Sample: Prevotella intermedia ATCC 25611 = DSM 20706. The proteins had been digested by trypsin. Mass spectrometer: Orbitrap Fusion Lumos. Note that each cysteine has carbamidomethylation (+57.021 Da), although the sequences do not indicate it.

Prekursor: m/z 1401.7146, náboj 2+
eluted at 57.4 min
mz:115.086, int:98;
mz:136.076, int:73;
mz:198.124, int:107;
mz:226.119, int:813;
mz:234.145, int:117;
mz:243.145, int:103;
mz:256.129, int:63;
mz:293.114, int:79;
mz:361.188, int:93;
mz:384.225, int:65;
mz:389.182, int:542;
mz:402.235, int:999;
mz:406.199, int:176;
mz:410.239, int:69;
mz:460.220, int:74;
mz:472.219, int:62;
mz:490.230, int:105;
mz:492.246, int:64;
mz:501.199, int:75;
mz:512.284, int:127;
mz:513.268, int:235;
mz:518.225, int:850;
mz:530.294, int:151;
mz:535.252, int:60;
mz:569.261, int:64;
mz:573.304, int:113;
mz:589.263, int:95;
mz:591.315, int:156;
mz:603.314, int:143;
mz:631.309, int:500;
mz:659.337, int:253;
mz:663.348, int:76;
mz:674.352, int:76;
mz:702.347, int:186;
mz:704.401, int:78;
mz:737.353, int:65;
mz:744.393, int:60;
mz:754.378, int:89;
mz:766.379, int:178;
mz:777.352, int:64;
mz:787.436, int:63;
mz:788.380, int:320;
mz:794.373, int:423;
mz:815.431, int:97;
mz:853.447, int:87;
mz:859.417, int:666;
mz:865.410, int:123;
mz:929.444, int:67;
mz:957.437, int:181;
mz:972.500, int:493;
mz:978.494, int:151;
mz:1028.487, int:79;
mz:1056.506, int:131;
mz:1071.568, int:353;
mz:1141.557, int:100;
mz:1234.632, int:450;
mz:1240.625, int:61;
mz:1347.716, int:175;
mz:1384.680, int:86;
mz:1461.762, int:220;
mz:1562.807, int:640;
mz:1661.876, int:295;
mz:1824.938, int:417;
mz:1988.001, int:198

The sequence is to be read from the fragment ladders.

The neutral mass of the precursor (m/z 1401.7146, 2+) is 2801.415 Da.

y series | from C-terminus | start H2O + H+ (19.018):
y2 234.145: +215.127 = a gap (could be K + S, in either order)
y4 402.235: +168.090 = a gap (could be A + P, in either order)
y5 530.294: +128.059 = Q
y6 659.337: +129.043 = E
y7 788.380: +129.043 = E
y8 859.417: +71.037 = A
y9 972.500: +113.083 = L/I
y10 1071.568: +99.068 = V
y11 1234.632: +163.064 = Y
y12 1347.716: +113.084 = L/I
y13 1461.762: +114.046 = N
y14 1562.807: +101.045 = T
y15 1661.876: +99.069 = V
y16 1824.938: +163.062 = Y
y17 1988.001: +163.063 = Y
From the last y ion up to MH+: 814.42 = a gap, not read here

b ions: N-terminus first, starting mass one proton (1.007):
b? 410.239: +409.232 = a gap, not read here
b? 573.304: +163.065 = Y
b? 702.347: +129.043 = E
b? 815.431: +113.084 = L/I
b? 978.494: +163.063 = Y
b? 1141.557: +163.063 = Y
b? 1240.625: +99.068 = V

Putting the steps together: <gap 409.232>YELYYVTNLYVLAEEQ<gap 168.090><gap 215.127>. This is not a full sequence. Read L as L or I.

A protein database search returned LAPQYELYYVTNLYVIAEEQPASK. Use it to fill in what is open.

409.232: LAPQ, 409.233 by calculation
168.090: PA, 168.090 by calculation
215.127: SK, 215.127 by calculation
Whole peptide: calculated 2801.416 Da, measured 2801.415.

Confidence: 0.99
Peak labels: 136.076: immonium Y | 198.124: internal PQ-CO | 226.119: internal PQ | 234.145: y2 | 256.129: internal PAS | 293.114: internal YE | 384.225: y4-H2O | 389.182: internal PQY | 402.235: y4 | 406.199: internal YEL | 410.239: b4 | 460.220: internal APQY | 492.246: internal TNLY | 512.284: y5-H2O | 513.268: y5-NH3 | 518.225: internal PQYE | 530.294: y5 | 569.261: internal YELY | 573.304: b5 | 631.309: internal PQYEL | 659.337: y6 | 674.352: a6 | 702.347: b6 | 787.436: a7 | 788.380: y7 | 794.373: internal PQYELY | 815.431: b7 | 859.417: y8 | 972.500: y9 | 978.494: b8 | 1071.568: y10 | 1141.557: b9 | 1234.632: y11 | 1240.625: b10 | 1347.716: y12 | 1461.762: y13 | 1562.807: y14 | 1661.876: y15 | 1824.938: y16 | 1988.001: y17